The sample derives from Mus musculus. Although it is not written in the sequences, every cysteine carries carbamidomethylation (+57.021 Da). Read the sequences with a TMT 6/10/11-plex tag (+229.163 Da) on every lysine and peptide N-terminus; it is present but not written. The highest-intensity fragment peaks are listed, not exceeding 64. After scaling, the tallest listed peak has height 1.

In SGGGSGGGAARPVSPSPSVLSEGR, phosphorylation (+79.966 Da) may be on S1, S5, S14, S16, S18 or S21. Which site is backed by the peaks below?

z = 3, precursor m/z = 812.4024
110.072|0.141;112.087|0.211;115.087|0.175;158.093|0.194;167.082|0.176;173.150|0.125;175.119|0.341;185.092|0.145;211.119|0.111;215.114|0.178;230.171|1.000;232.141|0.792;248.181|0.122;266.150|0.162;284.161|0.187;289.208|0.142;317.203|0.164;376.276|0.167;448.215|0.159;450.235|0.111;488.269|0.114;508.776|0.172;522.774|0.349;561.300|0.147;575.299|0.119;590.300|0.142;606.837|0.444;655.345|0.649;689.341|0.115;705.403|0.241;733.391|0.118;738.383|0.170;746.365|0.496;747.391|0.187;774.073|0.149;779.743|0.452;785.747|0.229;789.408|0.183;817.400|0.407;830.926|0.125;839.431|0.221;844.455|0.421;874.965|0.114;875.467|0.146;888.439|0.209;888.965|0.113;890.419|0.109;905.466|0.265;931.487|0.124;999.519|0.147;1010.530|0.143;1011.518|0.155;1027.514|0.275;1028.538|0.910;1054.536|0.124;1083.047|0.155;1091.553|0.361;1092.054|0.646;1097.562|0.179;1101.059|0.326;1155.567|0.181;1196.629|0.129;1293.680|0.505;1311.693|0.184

It sits on S14: SGGGSGGGAARPVS[Phospho]PSPSVLSEGR. S14, not S16, is consistent with y9 at 931.487 and y10 at 1028.538. It is S14, and not S18, that fits y8 at 844.455, y9 at 931.487 and y10 at 1028.538. Supporting ion data: y4 at 448.215, y8 at 844.455 and y10 at 1028.538. Fit: S14, not S21.

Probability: 99%
Annotated peaks: Imm-R-NH3 = 112.087 | y1-NH3 = 158.093 | internal PS-H2O = 167.082 | y1 = 175.119 | internal PS = 185.092 | y2-NH3 = 215.114 | cleaved tag = 230.171 | y2 = 232.141 | internal PSV-H2O = 266.150 | internal PSV = 284.161 | a1 = 289.208 | b1 = 317.203 | y4 = 448.215 | b4 = 488.269 | b11(2+) = 522.774 | y5 = 561.300 | b5 = 575.299 | b14-H3PO4(2+) = 655.345 | b7 = 689.341 | b8 = 746.365 | parent-H3PO4(3+) = 779.743 | a9 = 789.408 | b9 = 817.400 | b18-H3PO4(2+) = 839.431 | y8 = 844.455 | b10 = 888.439 | b19-H3PO4(2+) = 888.965 | y9 = 931.487 | y10-H2O = 1010.530 | y10-NH3 = 1011.518 | b11-NH3 = 1027.514 | y10 = 1028.538 | y11-H3PO4 = 1097.562 | y12-H3PO4 = 1196.629 | y13-H3PO4 = 1293.680